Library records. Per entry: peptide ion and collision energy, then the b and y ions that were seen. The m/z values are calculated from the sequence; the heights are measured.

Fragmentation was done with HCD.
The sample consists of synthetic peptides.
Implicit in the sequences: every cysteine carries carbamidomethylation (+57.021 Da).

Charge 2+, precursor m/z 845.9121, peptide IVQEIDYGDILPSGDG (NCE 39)
191.066 (19.4) y2 | 213.160 (10.8) b2 | 248.088 (5.2) y3 | 335.120 (26.9) y4 |
341.218 (27.9) b3 | 432.173 (100.0) y5 | 470.261 (37.9) b4 | 545.257 (8.6) y6 |
583.345 (5.4) b5 | 698.372 (5.1) b6 | 861.435 (3.6) b7

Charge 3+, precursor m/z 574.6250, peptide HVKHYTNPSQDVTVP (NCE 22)
116.071 (70.5) y1 | 215.139 (7.5) y2 | 237.135 (1.9) b2 | 596.797 (4.0) b10++ |
654.310 (14.1) b11++ | 703.844 (20.5) b12++ | 745.373 (99.9) y7 | 754.368 (55.0) b13++ |
803.902 (100.0) b14++ | 880.442 (1.1) b7

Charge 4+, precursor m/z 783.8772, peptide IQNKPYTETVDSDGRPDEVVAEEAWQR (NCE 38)
175.119 (78.7) y1 | 242.150 (80.6) b2 | 303.178 (29.7) y2 | 356.193 (25.4) b3 |
484.288 (8.7) b4 | 487.751 (3.9) b8++ | 489.257 (53.8) y3 | 560.294 (100.0) y4 |
645.322 (5.4) b11++ | 689.337 (72.7) y5 | 720.338 (5.2) y19+++ | 744.404 (4.5) b6 |
818.379 (59.6) y6 | 821.403 (91.3) y14++ | 845.452 (5.3) b7 | 852.913 (4.0) b15++ |
878.916 (10.5) y15++ | 889.416 (99.1) y7 | 922.432 (48.6) y16++ | 974.494 (9.7) b8 |
979.946 (67.7) y17++ | 988.485 (33.1) y8 | 1023.474 (24.5) b18++ | 1029.480 (20.1) y18++ |
1073.008 (8.4) b19++ | 1075.542 (10.2) b9 | 1080.004 (15.7) y19++ | 1087.553 (8.7) y9 |
1122.543 (4.3) b20++ | 1144.525 (8.4) y20++ | 1195.049 (9.4) y21++ | 1216.596 (20.1) y10 |
1325.107 (18.3) y23++ | 1428.675 (23.4) y12

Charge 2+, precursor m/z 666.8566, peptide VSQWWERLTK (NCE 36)
147.113 (20.0) y1 | 187.108 (12.3) b2 | 248.160 (15.7) y2 | 315.166 (4.2) b3 |
361.245 (2.1) y3 | 416.737 (2.3) y6++ | 501.246 (8.6) b4 | 509.777 (8.7) y7++ |
517.346 (25.5) y4 | 573.806 (4.1) y8++ | 617.322 (18.3) y9++ | 646.388 (32.6) y5 |
832.468 (100.0) y6 | 972.469 (12.4) b7 | 1018.547 (91.5) y7 | 1085.553 (3.2) b8 |
1146.605 (13.7) y8 | 1186.600 (3.1) b9 | 1233.637 (22.2) y9

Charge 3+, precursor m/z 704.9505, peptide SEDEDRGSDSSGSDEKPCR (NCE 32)
217.082 (30.5) b2 | 280.652 (15.3) y4++ | 332.109 (9.4) b3 | 345.174 (17.6) y5++ |
432.202 (100.0) y3 | 446.203 (19.5) y7++ | 474.714 (18.8) y8++ | 496.184 (11.0) b9++ |
560.297 (25.0) y4 | 561.746 (24.4) y10++ | 691.286 (10.7) y13++ | 876.333 (9.1) b8 |
891.371 (23.2) y16++ | 948.420 (25.4) y8 | 948.885 (40.9) y17++ | 991.360 (35.7) b9 |
1078.392 (15.8) b10 | 1424.504 (16.2) b14

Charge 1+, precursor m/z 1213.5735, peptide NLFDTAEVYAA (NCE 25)
228.134 (11.3) b2 | 375.203 (8.9) b3 | 490.230 (13.5) b4 | 591.277 (21.6) b5 |
662.314 (31.0) b6 | 791.357 (86.4) b7 | 890.425 (100.0) b8 | 1053.489 (44.2) b9 |
1124.526 (30.3) b10

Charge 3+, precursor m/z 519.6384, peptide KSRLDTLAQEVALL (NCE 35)
132.102 (31.2) y1 | 245.186 (21.4) y2 | 316.223 (0.9) y3 | 407.743 (2.5) b7++ |
443.261 (11.2) b8++ | 507.291 (28.7) b9++ | 571.812 (100.0) b10++ | 600.346 (5.1) b5 |
621.346 (37.4) b11++ | 656.865 (23.1) b12++ | 671.390 (1.1) y12++ | 701.394 (2.0) b6 |
713.407 (2.6) b13++ | 814.478 (6.5) b7 | 885.515 (11.5) b8 | 957.562 (1.1) y9 |
1013.574 (3.6) b9 | 1142.616 (5.9) b10 | 1185.672 (1.0) y11 | 1312.722 (1.1) b12

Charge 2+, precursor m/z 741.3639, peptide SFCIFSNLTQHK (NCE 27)
147.113 (6.0) y1 | 235.108 (19.4) b2 | 284.172 (18.9) y2 | 395.138 (55.8) b3 |
412.230 (4.5) y3 | 508.222 (16.1) b4 | 513.278 (20.0) y4 | 624.314 (54.4) y10++ |
626.362 (6.3) y5 | 697.848 (3.7) y11++ | 740.405 (16.4) y6 | 827.437 (50.8) y7 |
974.505 (100.0) y8 | 1087.589 (34.9) y9 | 1247.620 (23.0) y10

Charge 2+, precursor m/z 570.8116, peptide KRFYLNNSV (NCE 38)
118.086 (23.8) y1 | 205.118 (50.8) y2 | 285.203 (18.8) b2 | 354.713 (7.1) b5++ |
411.735 (10.1) b6++ | 432.272 (9.3) b3 | 468.756 (11.9) b7++ | 512.272 (5.2) b8++ |
595.335 (36.1) b4 | 708.419 (56.4) b5 | 822.462 (100.0) b6 | 936.505 (48.2) b7 |
1012.521 (3.5) y8 | 1023.537 (4.0) b8

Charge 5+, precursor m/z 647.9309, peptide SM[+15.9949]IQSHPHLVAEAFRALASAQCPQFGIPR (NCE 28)
175.119 (13.6) y1 | 235.075 (20.8) b2 | 272.172 (25.5) y2 | 348.159 (8.7) b3 |
385.256 (3.7) y3 | 407.732 (60.9) y7++ | 442.277 (64.2) y4 | 467.714 (11.4) b8++ |
487.747 (9.1) y8++ | 524.256 (14.1) b9++ | 573.790 (12.6) b10++ | 574.291 (10.7) b15+++ |
589.346 (83.7) y5 | 609.308 (7.2) b11++ | 659.344 (20.6) b18+++ | 673.830 (7.3) b12++ |
688.355 (44.1) b19+++ | 709.348 (7.2) b13++ | 712.034 (8.2) b20+++ | 717.404 (24.9) y6 |
730.381 (5.9) y20+++ | 754.720 (16.3) b21+++ | 758.390 (5.6) y14++ | 808.063 (5.3) b22+++ |
814.457 (100.0) y7 | 896.452 (9.0) b16++ | 952.994 (11.2) b17++ | 974.488 (13.2) y8 |
988.512 (16.4) b18++ | 1032.028 (20.9) b19++ | 1067.547 (29.7) b20++ | 1131.576 (22.6) b21++ |
1211.591 (6.6) b22++